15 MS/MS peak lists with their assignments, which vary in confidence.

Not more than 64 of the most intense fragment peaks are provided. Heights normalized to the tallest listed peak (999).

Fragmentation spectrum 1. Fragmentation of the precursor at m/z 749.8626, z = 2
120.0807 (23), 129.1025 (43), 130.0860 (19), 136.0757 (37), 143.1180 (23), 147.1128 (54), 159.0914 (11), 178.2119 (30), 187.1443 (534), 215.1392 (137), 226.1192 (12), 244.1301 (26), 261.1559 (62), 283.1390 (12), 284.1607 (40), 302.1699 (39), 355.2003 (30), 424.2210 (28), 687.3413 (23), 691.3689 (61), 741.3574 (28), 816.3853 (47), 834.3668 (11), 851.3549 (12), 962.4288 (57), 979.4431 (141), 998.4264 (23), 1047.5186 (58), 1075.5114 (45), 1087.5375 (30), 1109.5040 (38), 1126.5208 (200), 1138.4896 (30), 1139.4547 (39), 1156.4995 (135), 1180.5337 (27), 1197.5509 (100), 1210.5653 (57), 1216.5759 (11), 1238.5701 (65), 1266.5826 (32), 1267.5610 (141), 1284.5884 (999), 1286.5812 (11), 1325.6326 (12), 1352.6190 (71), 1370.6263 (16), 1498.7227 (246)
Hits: {"TISAFYEQLYNK plus a sodium ion in place of a proton (+21.982 Da), site not determined": "very likely, 90%"}
Neutral mass: 1497.711 Da
Peak labels: imm F (120.0807), y1-H2O (129.1025), y1-NH3 (130.0860), imm Y (136.0757), y1 (147.1128), a2 (187.1443), b2 (215.1392), y2-NH3 (244.1301), y2 (261.1559), b3-H2O (284.1607), b3 (302.1699), b4-H2O (355.2003), y3 (424.2210), precursor-NH3 2+ (741.3574), y6 (816.3853), b7 (834.3668), b8 (962.4288), y7 (979.4431), a9 (1047.5186), b9 (1075.5114), y8-NH3 (1109.5040), y8 (1126.5208), y9-NH3 (1180.5337), y9 (1197.5509), b10 (1238.5701), y10-H2O (1266.5826), y10-NH3 (1267.5610), y10 (1284.5884), b11 (1352.6190), precursor (1498.7227)

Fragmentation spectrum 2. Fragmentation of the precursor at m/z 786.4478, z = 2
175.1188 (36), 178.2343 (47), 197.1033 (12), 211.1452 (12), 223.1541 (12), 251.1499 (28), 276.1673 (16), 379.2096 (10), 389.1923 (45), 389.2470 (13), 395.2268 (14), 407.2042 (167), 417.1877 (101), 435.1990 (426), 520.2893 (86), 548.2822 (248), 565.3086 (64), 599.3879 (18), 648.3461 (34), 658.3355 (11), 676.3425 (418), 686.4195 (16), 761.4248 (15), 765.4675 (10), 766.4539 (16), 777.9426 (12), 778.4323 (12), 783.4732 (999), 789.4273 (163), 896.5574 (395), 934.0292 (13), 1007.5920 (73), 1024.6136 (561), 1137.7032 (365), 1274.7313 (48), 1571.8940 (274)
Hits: {"IN(-17.03)SHLQLPSPIITR": "likely, 70%"}
Neutral mass: 1570.881 Da
Peak labels: y1 (175.1188), internal-LP (211.1452), internal-HL-CO (223.1541), internal-HL (251.1499), y2 (276.1673), internal-HLQ (379.2096), y3 (389.2470), internal-LPSP (395.2268), a4 (407.2042), b4-H2O (417.1877), b4 (435.1990), a5 (520.2893), b5 (548.2822), y5 (599.3879), a6 (648.3461), b6-H2O (658.3355), b6 (676.3425), y6 (686.4195), y7-H2O (765.4675), y7-NH3 (766.4539), precursor-NH3 2+ (777.9426), y7 (783.4732), b7 (789.4273), y8 (896.5574), y9-NH3 (1007.5920), y9 (1024.6136), y10 (1137.7032), precursor (1571.8940)

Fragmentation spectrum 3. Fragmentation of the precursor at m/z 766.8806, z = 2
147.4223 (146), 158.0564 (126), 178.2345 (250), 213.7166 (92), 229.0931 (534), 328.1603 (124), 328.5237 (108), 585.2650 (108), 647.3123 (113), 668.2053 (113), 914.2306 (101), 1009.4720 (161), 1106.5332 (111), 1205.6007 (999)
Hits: {"(+43.01)-NAVPVAGMVDNFQK": "toss-up, 40%"}
Neutral mass: 1531.747 Da
Peak labels: b1 (158.0564), b2 (229.0931), b3 (328.1603), y9 (1009.4720), y11 (1205.6007)

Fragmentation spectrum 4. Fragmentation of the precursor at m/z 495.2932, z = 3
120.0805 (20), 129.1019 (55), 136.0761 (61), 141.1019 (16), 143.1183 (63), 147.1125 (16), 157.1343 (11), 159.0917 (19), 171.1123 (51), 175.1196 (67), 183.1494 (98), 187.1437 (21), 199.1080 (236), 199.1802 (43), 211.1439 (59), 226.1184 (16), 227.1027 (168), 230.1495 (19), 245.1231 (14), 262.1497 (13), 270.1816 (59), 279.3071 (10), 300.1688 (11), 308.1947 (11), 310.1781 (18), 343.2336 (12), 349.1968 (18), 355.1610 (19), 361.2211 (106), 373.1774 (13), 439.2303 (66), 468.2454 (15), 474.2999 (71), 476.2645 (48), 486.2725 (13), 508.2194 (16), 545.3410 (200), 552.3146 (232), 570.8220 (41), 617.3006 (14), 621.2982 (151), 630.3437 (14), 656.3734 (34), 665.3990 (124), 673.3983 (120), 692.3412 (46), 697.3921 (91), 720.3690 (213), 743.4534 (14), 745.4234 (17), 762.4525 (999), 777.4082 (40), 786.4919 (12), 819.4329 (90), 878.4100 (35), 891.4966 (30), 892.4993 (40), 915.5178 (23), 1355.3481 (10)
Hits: {"TKLPQELQAIVSR with an M+1 precursor": "near certain, 99%"}
Elemental formula: C65H115N19O20 | Calculated mass: 1481.8566 Da | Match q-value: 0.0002 | Neutral mass: 1482.858 Da (M+1 peak)
Peak labels: y1 (175.1196), b2 (230.1495), y2-NH3 (245.1231), y2 (262.1497), b3 (343.2336), b6 2+ (349.1968), internal-PQE (355.1610), y3 (361.2211), internal-LPQE (468.2454), y4 (474.2999), y5 (545.3410), y10 2+ (570.8220), y6-NH3 (656.3734), y6 (673.3983), b6 (697.3921), y7 (786.4919), y8 (915.5178)

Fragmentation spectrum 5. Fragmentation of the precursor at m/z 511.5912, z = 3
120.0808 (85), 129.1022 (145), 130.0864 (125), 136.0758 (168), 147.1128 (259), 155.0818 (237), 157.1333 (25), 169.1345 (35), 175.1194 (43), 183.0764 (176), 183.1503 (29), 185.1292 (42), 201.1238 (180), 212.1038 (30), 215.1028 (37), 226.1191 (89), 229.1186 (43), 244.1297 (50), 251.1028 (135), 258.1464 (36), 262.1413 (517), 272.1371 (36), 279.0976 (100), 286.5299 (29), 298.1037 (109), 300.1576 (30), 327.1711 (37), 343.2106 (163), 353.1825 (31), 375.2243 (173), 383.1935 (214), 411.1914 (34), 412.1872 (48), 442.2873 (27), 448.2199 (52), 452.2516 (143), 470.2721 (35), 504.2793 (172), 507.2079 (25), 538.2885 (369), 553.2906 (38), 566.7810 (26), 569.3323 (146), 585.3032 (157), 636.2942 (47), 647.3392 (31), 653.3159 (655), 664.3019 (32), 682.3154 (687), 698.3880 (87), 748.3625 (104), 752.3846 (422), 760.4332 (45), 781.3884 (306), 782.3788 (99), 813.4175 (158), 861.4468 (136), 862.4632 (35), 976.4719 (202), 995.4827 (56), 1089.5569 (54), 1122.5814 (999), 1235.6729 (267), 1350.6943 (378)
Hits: {"(-18.01)-EADIDRVVDYIDK": "likely, 75%"}
Neutral mass: 1531.752 Da
Peak labels: y1-H2O (129.1022), y1-NH3 (130.0864), imm Y (136.0758), y1 (147.1128), a2 (155.0818), b2 (183.0764), internal-DI-CO (201.1238), internal-VD (215.1028), internal-DI (229.1186), y2-H2O (244.1297), internal-DY-CO (251.1028), y2 (262.1413), internal-DR (272.1371), internal-DY (279.0976), b3 (298.1037), internal-ADI (300.1576), y3 (375.2243), a4 (383.1935), b4 (411.1914), internal-DRVV (470.2721), y8 2+ (504.2793), internal-DYID (507.2079), y4 (538.2885), y5-NH3 (636.2942), y5 (653.3159), b6-H2O (664.3019), b6 (682.3154), y6 (752.3846), b7 (781.3884), b9 (995.4827), y9 (1122.5814), y10 (1235.6729), y11 (1350.6943)

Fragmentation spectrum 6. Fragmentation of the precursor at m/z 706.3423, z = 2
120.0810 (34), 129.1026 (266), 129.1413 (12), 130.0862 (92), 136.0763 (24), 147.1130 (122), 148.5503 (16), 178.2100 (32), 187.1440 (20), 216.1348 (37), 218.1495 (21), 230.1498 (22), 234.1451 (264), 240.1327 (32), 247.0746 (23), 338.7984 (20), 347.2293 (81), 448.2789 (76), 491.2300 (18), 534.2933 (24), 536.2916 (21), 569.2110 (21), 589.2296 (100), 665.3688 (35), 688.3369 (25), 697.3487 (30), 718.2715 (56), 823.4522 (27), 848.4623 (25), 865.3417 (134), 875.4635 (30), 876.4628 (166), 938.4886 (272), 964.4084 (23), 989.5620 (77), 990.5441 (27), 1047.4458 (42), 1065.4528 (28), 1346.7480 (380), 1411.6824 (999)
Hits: {"C(+39.99)TTKDEFVTLSK": "likely, 70%"}
Neutral mass: 1410.670 Da
Peak labels: imm F (120.0810), y1-H2O (129.1026), y1-NH3 (130.0862), y1 (147.1130), y2-H2O (216.1348), y2 (234.1451), y3 (347.2293), y4 (448.2789), b5 (589.2296), b6 (718.2715), y7 (823.4522), b7 (865.3417), y8 (938.4886), b8 (964.4084), b9-H2O (1047.4458), b9 (1065.4528), precursor (1411.6824)

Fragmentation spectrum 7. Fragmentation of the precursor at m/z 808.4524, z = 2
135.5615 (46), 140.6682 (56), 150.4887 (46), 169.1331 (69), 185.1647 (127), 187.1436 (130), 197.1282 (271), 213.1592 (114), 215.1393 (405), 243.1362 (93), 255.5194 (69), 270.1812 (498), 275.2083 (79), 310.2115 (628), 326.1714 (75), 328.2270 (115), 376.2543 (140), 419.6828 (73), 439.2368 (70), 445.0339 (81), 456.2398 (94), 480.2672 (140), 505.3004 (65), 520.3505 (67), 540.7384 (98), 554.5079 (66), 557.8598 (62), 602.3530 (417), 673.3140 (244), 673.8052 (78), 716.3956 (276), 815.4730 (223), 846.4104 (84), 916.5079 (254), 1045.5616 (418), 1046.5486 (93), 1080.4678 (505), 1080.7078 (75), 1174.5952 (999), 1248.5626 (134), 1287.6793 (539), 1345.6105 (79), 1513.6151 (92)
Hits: {"LTLLEETVNPETKK with an M+1 precursor": "near certain, 99%"}
Elemental formula: C71H123N17O25 | Calculated mass: 1613.8876 Da | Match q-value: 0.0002 | Neutral mass: 1614.890 Da (M+1 peak)
Peak labels: a2 (187.1436), b2-H2O (197.1282), b2 (215.1393), internal-LE (243.1362), y2 (275.2083), b3-H2O (310.2115), b3 (328.2270), y3 (376.2543), y4 (505.3004), y5 (602.3530), y6 (716.3956), y7 (815.4730), y8 (916.5079), y9 (1045.5616), y10 (1174.5952), y11 (1287.6793)

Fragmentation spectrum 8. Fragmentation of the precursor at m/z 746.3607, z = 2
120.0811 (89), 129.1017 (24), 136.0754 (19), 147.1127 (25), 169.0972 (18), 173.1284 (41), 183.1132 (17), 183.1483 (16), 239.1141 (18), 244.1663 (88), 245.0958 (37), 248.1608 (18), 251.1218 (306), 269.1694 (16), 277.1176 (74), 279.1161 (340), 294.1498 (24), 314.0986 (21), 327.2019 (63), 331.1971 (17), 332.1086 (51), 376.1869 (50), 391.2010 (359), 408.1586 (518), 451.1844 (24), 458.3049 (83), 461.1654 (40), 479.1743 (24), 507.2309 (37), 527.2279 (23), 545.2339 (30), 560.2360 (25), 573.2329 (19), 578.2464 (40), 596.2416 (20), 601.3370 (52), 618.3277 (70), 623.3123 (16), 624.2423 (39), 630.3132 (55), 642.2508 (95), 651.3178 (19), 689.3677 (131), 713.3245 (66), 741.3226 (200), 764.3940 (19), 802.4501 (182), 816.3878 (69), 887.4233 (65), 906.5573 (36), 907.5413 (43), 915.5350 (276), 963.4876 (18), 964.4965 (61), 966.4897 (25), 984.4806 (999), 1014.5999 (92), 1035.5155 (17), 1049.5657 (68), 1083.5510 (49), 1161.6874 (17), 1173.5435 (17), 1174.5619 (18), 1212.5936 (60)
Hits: {"MFEVPAWGDDVPK with an M+1 precursor": "very likely, 90%"}
Elemental formula: C69H99N15O20S | Calculated mass: 1489.6912 Da | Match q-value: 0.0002 | Neutral mass: 1490.707 Da (M+1 peak)
Peak labels: imm F (120.0811), y1-H2O (129.1017), y1 (147.1127), internal-PA (169.0972), y2 (244.1663), a2 (251.1218), internal-FE (277.1176), b2 (279.1161), internal-FEV (376.1869), b3 (408.1586), b4 (507.2309), internal-PAWGD (527.2279), y6 (630.3132), internal-PAWGDD (642.2508), y7 (816.3878), y8 (887.4233), y9 (984.4806), y10 (1083.5510), y11 (1212.5936)

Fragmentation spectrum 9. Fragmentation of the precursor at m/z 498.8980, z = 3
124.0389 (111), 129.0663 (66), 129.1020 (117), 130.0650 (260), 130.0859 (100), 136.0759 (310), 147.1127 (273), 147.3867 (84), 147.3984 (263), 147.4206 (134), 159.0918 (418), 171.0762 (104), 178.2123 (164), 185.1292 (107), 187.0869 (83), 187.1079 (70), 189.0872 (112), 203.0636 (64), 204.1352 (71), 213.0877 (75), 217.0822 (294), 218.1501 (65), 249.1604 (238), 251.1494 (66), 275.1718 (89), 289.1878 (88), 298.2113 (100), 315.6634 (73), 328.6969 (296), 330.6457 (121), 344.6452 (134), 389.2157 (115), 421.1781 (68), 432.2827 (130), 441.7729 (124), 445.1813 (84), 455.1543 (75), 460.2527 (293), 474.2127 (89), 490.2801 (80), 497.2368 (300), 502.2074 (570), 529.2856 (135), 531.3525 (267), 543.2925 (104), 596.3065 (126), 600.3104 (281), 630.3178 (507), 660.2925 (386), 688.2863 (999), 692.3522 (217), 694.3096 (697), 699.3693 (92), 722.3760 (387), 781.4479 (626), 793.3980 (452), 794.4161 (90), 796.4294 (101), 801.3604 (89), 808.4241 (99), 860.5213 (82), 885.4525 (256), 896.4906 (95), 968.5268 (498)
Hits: {"H(+15.99)YGAGWLSM(+15.99)ANAGK": "likely, 65%"}
Neutral mass: 1493.672 Da
Peak labels: y1-H2O (129.1020), y1-NH3 (130.0859), imm Y (136.0759), y1 (147.1127), imm W (159.0918), y2-NH3 (187.1079), y2 (204.1352), y3 (275.1718), b6 2+ (344.6452), y4 (389.2157), b4 (445.1813), y5 (460.2527), a5 (474.2127), y9 2+ (497.2368), b5 (502.2074), y6-CH4SO (543.2925), y7-CH4SO (630.3178), a6 (660.2925), b6 (688.2863), y7 (694.3096), b7 (801.3604)

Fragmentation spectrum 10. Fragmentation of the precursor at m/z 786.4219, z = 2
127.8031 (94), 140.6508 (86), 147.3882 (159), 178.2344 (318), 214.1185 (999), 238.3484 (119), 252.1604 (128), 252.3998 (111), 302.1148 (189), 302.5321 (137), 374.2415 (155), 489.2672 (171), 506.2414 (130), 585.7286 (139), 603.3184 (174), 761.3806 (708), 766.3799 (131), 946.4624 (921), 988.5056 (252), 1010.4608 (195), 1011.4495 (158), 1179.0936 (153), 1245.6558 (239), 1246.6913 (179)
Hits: {"VNIGSLNLSANN(+0.98)NIK": "very likely, 90%"}
Elemental formula: C66H114N20O24 | Calculated mass: 1570.8315 Da | Precursor mass error: -1.4 ppm | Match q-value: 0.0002 | Neutral mass: 1570.829 Da
Peak labels: b2 (214.1185), y3 (374.2415), y4 (489.2672), y5 (603.3184), y7 (761.3806), y9 (988.5056), y12 (1245.6558)

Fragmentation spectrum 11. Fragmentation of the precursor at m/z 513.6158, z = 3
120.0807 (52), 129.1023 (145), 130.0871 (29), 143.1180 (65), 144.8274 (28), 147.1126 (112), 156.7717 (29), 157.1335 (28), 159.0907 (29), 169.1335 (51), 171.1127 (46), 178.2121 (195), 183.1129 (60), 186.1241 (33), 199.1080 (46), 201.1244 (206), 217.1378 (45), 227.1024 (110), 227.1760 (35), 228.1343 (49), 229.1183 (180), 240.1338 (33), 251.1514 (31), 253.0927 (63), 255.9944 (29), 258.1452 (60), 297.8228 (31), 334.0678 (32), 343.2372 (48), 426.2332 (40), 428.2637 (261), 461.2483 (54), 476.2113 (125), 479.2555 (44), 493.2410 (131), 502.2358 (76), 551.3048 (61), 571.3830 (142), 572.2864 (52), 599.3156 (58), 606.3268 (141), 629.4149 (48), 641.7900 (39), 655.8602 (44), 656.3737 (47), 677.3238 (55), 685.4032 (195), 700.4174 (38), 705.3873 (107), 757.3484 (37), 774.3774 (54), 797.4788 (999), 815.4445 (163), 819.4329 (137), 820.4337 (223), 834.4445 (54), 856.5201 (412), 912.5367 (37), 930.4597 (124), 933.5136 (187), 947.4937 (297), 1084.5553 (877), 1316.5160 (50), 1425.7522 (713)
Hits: {"IDIIHQNVIW(+31.99)QK": "very likely, 90%"}
Elemental formula: C70H111N19O20 | Calculated mass: 1537.8253 Da | Precursor mass error: +0.2 ppm | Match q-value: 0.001 | Neutral mass: 1537.826 Da
Peak labels: y1-H2O (129.1023), y1-NH3 (130.0871), y1 (147.1126), imm W (159.0907), a2 (201.1244), internal-II (227.1760), b2 (229.1183), internal-IH (251.1514), y2-NH3 (258.1452), y3-NH3 (476.2113), y3 (493.2410), y9 2+ (599.3156), y4 (606.3268), y10 2+ (655.8602), y5 (705.3873), y6 (819.4329), b7 (834.4445), y7-NH3 (930.4597), b8 (933.5136), y7 (947.4937), y8 (1084.5553), y11 (1425.7522)

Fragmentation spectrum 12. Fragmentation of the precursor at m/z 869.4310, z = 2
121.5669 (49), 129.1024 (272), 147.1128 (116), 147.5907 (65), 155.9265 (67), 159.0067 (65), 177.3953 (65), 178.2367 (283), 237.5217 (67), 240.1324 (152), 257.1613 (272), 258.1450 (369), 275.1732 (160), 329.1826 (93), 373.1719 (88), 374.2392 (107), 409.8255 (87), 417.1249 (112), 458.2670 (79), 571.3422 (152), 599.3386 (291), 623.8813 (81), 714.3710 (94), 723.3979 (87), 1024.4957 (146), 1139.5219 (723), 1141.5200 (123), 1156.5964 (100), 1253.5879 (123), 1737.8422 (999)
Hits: {"KEDLLN(+0.98)GEDFTTVQK": "very likely, 90%"}
Elemental formula: C75H120N18O29 | Calculated mass: 1736.8469 Da | Precursor mass error: +0.3 ppm | Neutral mass: 1736.847 Da
Peak labels: y1-H2O (129.1024), y1 (147.1128), b2-H2O (240.1324), y2-H2O (257.1613), b2 (258.1450), y2 (275.1732), internal-TVQ (329.1826), b3 (373.1719), y3 (374.2392), internal-N(+0.98)GED (417.1249), a5 (571.3422), b5 (599.3386), b6 (714.3710), y6 (723.3979), y9 (1024.4957), y10 (1139.5219)

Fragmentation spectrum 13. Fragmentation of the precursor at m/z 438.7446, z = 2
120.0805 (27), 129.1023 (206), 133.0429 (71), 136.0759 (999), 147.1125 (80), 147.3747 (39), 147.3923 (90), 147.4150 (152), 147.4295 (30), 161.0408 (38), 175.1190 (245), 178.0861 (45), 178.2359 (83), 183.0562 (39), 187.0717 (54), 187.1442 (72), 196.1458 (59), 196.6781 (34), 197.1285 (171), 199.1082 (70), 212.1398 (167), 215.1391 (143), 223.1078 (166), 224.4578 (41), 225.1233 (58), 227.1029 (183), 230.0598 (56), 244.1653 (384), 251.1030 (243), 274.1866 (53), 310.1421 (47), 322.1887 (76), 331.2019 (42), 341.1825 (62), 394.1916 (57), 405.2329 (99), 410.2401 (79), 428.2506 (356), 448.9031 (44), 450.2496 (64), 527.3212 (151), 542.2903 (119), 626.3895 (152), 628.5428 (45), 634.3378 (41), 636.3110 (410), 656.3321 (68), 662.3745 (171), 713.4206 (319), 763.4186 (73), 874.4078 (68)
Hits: {"YSVVPSPK": "near certain, 99%"}
Elemental formula: C41H65N9O12 | Calculated mass: 875.4753 Da | Precursor mass error: -0.7 ppm | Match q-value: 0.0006 | Neutral mass: 875.475 Da | Specificity: one end was not made by the enzyme
Peak labels: y1-H2O (129.1023), imm Y (136.0759), y1 (147.1125), internal-VP (197.1285), a2 (223.1078), y2 (244.1653), b2 (251.1030), y3 (331.2019), y4-H2O (410.2401), y4 (428.2506), y5 (527.3212), y6 (626.3895), y7 (713.4206)

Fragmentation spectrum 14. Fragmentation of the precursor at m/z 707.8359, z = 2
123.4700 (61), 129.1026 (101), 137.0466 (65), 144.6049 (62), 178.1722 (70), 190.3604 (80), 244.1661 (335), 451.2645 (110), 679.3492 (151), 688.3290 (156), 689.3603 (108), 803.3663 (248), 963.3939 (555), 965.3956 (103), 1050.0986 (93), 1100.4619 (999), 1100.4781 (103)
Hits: {"VTLHC(+57.02)GEVC(+57.02)NPK with an M+1 precursor": "very likely, 90%"}
Elemental formula: C58H96N18O19S2 | Calculated mass: 1412.6541 Da | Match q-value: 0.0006 | Neutral mass: 1413.657 Da (M+1 peak)
Peak labels: y1-H2O (129.1026), y2 (244.1661), b4 (451.2645), y7 (803.3663), y8 (963.3939), y9 (1100.4619)

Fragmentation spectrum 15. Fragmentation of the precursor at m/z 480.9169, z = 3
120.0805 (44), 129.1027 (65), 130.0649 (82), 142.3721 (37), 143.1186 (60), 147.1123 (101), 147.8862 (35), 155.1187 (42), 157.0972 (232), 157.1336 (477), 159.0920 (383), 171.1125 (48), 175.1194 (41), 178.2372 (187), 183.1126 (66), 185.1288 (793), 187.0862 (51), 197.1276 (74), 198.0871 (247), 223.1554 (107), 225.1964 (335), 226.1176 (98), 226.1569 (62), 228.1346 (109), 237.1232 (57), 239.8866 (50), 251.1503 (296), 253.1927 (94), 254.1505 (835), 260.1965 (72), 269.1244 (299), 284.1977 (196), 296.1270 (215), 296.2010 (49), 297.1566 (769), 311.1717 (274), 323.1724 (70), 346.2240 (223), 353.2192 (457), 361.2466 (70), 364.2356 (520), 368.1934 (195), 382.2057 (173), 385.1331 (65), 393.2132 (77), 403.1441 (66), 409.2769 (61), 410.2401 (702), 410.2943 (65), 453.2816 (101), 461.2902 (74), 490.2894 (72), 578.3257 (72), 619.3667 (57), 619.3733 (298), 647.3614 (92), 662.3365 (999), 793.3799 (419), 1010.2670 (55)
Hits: {"HLIPWMGDETLK with an M+1 precursor": "near certain, 99%"}
Elemental formula: C66H102N16O18S | Calculated mass: 1438.7279 Da | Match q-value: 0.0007 | Neutral mass: 1439.729 Da (M+1 peak)
Peak labels: y1-H2O (129.1027), y1 (147.1123), imm W (159.0920), a2 (223.1554), b2 (251.1503), y2 (260.1965), b3-H2O (346.2240), y3 (361.2466), b3 (364.2356), internal-GDET (403.1441), b4 (461.2902), y4 (490.2894), a5 (619.3733), b5 (647.3614), y6 (662.3365), y7 (793.3799)

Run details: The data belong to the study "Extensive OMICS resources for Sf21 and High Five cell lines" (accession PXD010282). Species in the dataset: Spodoptera frugiperda and Trichoplusia ni. The proteins were cleaved with trypsin. Processing: isotope clusters collapsed and converted to charge 1; other peaks left as measured.